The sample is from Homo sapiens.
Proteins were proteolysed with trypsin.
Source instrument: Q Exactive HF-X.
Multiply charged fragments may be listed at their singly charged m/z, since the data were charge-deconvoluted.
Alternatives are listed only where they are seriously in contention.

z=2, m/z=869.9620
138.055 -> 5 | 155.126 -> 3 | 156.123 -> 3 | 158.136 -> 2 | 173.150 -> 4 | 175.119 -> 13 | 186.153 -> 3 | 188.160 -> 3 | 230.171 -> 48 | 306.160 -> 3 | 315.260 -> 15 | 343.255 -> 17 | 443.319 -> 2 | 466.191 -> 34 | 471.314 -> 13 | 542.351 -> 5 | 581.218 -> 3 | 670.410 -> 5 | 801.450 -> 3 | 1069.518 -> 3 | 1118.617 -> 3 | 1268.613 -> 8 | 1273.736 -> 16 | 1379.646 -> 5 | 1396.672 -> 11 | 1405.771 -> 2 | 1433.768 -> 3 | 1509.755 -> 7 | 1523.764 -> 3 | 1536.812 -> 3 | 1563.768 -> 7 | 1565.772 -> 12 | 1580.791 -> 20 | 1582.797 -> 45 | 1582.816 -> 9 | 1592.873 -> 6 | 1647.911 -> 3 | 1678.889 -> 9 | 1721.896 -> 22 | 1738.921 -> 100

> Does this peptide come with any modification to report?
Yes, it is modified: a TMT 6/10/11-plex tag on the N-terminus, a TMT 6/10/11-plex tag on K6 and carbamidomethylation on C8.

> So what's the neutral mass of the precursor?
The neutral mass is 1737.909 Da, from (m/z − 1.00728) × 2.

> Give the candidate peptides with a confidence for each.
(+229.16)-LQAQMK(+229.16)DC(+57.02)MR (prob. 0.99)

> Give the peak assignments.
175.119 [y1] | 306.160 [y2] | 466.191 [y3] | 581.218 [y4] | 1069.518 [y6] | 1268.613 [y8] | 1396.672 [y9] | 343.255 [b1] | 471.314 [b2] | 542.351 [b3] | 670.410 [b4] | 801.450 [b5] | 1273.736 [b7] | 1433.768 [b8] | 1379.646 [y9-17] | 315.260 [a1] | 443.319 [a2] | 1405.771 [a8] | 1738.921 [precursor] | 230.171 [cleaved tag]

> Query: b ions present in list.
b1, b2, b3, b4, b5, b7 and b8.

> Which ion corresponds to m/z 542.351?
At m/z 542.351: b3, corresponding to the first 3 residues (LQA), charge 1+.

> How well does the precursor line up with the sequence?
Expected m/z 869.9620; deviation 0.0 ppm.